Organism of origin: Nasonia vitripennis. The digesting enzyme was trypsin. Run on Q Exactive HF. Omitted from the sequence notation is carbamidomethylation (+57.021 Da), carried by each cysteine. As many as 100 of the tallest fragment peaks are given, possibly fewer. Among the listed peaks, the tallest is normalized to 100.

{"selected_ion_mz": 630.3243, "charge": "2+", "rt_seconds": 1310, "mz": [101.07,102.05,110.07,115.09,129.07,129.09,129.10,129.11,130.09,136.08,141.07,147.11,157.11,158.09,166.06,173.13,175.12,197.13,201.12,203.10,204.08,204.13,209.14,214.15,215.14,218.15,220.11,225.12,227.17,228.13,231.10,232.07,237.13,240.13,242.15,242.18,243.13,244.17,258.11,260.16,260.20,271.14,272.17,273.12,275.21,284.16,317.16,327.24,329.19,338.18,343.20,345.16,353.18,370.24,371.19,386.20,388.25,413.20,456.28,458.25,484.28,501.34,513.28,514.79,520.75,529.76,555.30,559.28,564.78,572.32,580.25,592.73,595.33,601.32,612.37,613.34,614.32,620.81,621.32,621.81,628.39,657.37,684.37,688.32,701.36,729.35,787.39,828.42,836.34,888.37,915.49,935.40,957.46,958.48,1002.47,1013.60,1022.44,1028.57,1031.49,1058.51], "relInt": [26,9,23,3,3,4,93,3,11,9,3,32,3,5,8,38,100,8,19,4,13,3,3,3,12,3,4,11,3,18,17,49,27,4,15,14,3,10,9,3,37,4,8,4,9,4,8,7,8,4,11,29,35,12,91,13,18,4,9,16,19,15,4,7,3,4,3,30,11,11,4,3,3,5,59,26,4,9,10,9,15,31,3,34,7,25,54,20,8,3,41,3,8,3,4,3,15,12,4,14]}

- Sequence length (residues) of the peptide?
  11 residues long.

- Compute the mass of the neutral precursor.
  1258.634 Da, found by subtracting 1.00728 from the m/z and multiplying the difference by 2.

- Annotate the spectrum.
  - 175.12: y(1)
- 559.28: y(5)
- 688.32: y(6)
- 787.39: y(7)
- 915.49: y(8)
- 458.25: y(8)²⁺
- 1028.57: y(9)
- 514.79: y(9)²⁺
- 232.07: b(2)
- 345.16: b(3)
- 572.32: b(5)
- 701.36: b(6)
- 157.11: y(1)-H2O
- 158.09: y(1)-NH3
- 271.14: y(5)-H2O²⁺
- 204.08: a(2)
- 317.16: a(3)
- 621.32: p-H2O²⁺
- 621.81: p-NH3²⁺
- 413.20: VEPS internal
- 102.05: imm(E)
- 129.11: imm(R)

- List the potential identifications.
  {"CAIKVEPSAER": 0.99}

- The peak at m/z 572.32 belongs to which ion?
  m/z 572.32 is labelled b(5), which refers to the first 5 residues (CAIKV), charge 1+.

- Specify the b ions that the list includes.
  b2, b3, b5 and b6.